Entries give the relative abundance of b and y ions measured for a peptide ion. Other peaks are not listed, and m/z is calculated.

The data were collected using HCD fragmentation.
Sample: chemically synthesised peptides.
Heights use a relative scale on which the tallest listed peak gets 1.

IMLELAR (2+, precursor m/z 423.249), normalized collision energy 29
pico 601.367 intens. 1.00 y5
pico 732.407 intens. 0.41 y6
pico 488.283 intens. 0.23 y4
pico 245.132 intens. 0.15 b2
pico 359.240 intens. 0.14 y3
pico 175.119 intens. 0.08 y1
pico 246.156 intens. 0.02 y2

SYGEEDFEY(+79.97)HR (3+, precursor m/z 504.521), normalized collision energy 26
pico 631.230 intens. 1.00 y9²⁺
pico 538.198 intens. 0.10 y7²⁺
pico 251.103 intens. 0.07 b2
pico 831.319 intens. 0.06 y5
pico 555.208 intens. 0.05 y3
pico 684.250 intens. 0.05 y4
pico 712.761 intens. 0.05 y10²⁺
pico 946.345 intens. 0.05 y6
pico 416.163 intens. 0.04 y5²⁺
pico 175.119 intens. 0.03 y1
pico 473.676 intens. 0.02 y6²⁺
pico 602.719 intens. 0.02 y8²⁺
pico 278.107 intens. 0.01 y3²⁺
pico 312.178 intens. 0.01 y2
pico 1075.388 intens. 0.01 y7

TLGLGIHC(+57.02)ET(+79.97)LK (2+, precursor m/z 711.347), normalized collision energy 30
pico 272.160 intens. 1.00 b3
pico 604.281 intens. 0.75 y10²⁺
pico 147.113 intens. 0.63 y1
pico 215.139 intens. 0.58 b2
pico 867.343 intens. 0.52 y6
pico 1037.449 intens. 0.51 y8
pico 1207.554 intens. 0.48 y10
pico 260.197 intens. 0.34 y2
pico 981.482 intens. 0.26 b9
pico 692.409 intens. 0.25 b7
pico 442.266 intens. 0.23 b5
pico 730.284 intens. 0.22 y5
pico 385.245 intens. 0.16 b4
pico 519.228 intens. 0.15 y8²⁺
pico 660.823 intens. 0.12 y11²⁺
pico 980.427 intens. 0.11 y7

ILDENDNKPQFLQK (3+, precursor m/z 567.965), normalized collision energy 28
pico 738.360 intens. 1.00 y12²⁺
pico 794.902 intens. 0.48 y13²⁺
pico 760.435 intens. 0.23 y6
pico 680.846 intens. 0.13 y11²⁺
pico 227.175 intens. 0.12 b2
pico 616.325 intens. 0.12 y10²⁺
pico 147.113 intens. 0.04 y1
pico 275.171 intens. 0.04 y2
pico 501.790 intens. 0.04 y8²⁺
pico 388.255 intens. 0.03 y3
pico 535.324 intens. 0.03 y4
pico 1002.573 intens. 0.03 y8
pico 342.202 intens. 0.02 b3
pico 380.721 intens. 0.02 y6²⁺
pico 559.304 intens. 0.02 y9²⁺
pico 888.530 intens. 0.02 y7
pico 1117.600 intens. 0.02 y9

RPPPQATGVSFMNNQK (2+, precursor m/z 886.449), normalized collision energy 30
pico 904.500 intens. 1.00 b9
pico 254.161 intens. 0.67 b2
pico 749.367 intens. 0.67 b14²⁺
pico 813.396 intens. 0.67 b15²⁺
pico 868.398 intens. 0.67 y7
pico 991.532 intens. 0.67 b10
pico 1138.600 intens. 0.67 b11
pico 1269.641 intens. 0.67 b12
pico 1383.684 intens. 0.67 b13
pico 503.257 intens. 0.33 y4
pico 634.298 intens. 0.33 y5
pico 1497.727 intens. 0.33 b14

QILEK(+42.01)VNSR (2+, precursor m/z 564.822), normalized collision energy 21
pico 887.495 intens. 1.00 y7
pico 444.251 intens. 0.60 y7²⁺
pico 774.410 intens. 0.60 y6
pico 645.368 intens. 0.59 y5
pico 475.262 intens. 0.51 y4
pico 376.194 intens. 0.48 y3
pico 242.150 intens. 0.41 b2
pico 387.709 intens. 0.22 y6²⁺
pico 484.277 intens. 0.13 b4
pico 262.151 intens. 0.11 y2
pico 355.234 intens. 0.10 b3
pico 175.119 intens. 0.04 y1
pico 753.451 intens. 0.04 b6
pico 323.188 intens. 0.02 y5²⁺
pico 500.793 intens. 0.02 y8²⁺
pico 654.382 intens. 0.02 b5
pico 1000.579 intens. 0.02 y8

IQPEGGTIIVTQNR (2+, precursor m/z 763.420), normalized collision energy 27
pico 642.849 intens. 1.00 y12²⁺
pico 1284.691 intens. 0.35 y12
pico 242.150 intens. 0.20 b2
pico 730.421 intens. 0.10 y6
pico 1058.595 intens. 0.09 y10
pico 617.337 intens. 0.07 y5
pico 518.268 intens. 0.06 y4
pico 843.505 intens. 0.04 y7
pico 944.552 intens. 0.02 y8
pico 1001.574 intens. 0.02 y9
pico 1187.638 intens. 0.02 y11
pico 417.220 intens. 0.01 y3

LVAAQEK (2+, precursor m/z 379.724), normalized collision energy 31
pico 546.288 intens. 1.00 y5
pico 645.357 intens. 0.27 y6
pico 213.160 intens. 0.20 b2
pico 276.155 intens. 0.18 y2
pico 404.214 intens. 0.15 y3
pico 147.113 intens. 0.14 y1
pico 475.251 intens. 0.14 y4

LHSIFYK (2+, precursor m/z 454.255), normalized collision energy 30
pico 397.713 intens. 1.00 y6²⁺
pico 657.361 intens. 0.73 y5
pico 251.150 intens. 0.70 b2
pico 310.176 intens. 0.34 y2
pico 147.113 intens. 0.33 y1
pico 457.245 intens. 0.28 y3
pico 338.182 intens. 0.16 b3
pico 570.329 intens. 0.12 y4
pico 794.420 intens. 0.12 y6
pico 598.335 intens. 0.09 b5
pico 451.266 intens. 0.04 b4
pico 761.398 intens. 0.03 b6